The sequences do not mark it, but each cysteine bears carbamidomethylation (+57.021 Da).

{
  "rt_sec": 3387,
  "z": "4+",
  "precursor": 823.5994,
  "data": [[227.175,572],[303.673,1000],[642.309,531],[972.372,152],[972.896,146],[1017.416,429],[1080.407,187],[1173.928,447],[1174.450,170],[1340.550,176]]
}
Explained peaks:
642.31,y5
1017.42,y8 +MED
1340.55,y11 +GHE
972.37,y16^2
1080.41,y18^2 +TD
227.18,b2 +II
Best hit: IIATGYNGGVADTDNCDDVGHEMEDGHCIR
Reliability: low

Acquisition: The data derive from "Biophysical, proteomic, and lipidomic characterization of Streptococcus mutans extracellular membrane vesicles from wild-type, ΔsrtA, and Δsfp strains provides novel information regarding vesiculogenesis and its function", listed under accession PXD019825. Material from Streptococcus mutans serotype C was analysed. Recorded for this sample: material: cytoplasmic membrane; medium: Terleckyj defined medium; genotype: wild type. Digestion of the proteins employed trypsin. Recorded on Q Exactive HF.